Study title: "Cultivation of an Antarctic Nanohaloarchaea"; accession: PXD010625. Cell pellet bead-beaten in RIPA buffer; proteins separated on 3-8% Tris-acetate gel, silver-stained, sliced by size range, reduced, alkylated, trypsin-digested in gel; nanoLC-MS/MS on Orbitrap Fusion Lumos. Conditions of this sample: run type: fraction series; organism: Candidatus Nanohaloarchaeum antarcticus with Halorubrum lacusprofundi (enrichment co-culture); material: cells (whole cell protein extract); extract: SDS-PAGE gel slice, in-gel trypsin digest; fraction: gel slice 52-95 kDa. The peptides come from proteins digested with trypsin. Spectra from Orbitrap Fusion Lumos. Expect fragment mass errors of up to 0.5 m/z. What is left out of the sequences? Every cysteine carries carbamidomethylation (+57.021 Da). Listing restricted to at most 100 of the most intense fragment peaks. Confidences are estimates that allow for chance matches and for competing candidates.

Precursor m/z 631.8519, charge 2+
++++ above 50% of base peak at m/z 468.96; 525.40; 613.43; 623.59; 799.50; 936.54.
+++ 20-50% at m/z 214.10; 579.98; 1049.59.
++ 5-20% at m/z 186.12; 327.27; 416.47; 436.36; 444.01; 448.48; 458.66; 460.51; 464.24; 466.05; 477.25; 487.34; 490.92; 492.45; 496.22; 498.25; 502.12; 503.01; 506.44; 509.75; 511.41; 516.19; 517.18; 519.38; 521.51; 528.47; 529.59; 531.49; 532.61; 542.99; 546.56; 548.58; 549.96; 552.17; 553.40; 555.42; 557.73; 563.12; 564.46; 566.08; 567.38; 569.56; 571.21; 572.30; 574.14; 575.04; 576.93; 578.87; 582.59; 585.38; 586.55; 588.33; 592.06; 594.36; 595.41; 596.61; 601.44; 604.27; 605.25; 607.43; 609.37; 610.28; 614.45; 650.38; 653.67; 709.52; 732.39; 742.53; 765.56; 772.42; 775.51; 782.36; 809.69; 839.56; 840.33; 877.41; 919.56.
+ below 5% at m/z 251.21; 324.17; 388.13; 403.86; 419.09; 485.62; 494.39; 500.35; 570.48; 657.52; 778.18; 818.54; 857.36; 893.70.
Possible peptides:
1. NVIHGEPVKNR | high
PTMs: none
Calculated monoisotopic mass: 1261.6891 Da
Cleavages seen: 5 of 10
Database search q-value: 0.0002
Order taken from the database: N1-V2, P7-R11
Peaks accounted for: a2 = 186.12 | b2 = 214.10 | b3 = 327.27 | a4 = 436.36 | b4 = 464.24 | y8^2 = 468.96 | y9^2 = 525.40 | y5-H2O = 595.41 | y5-H2O M+1 = 596.61 | y5 = 613.43 | y5 M+1 = 614.45 | b6 = 650.38 | y6 = 742.53 | y7 = 799.50 | a8 = 818.54 | y8-NH3 = 919.56 | y8 = 936.54 | y9 = 1049.59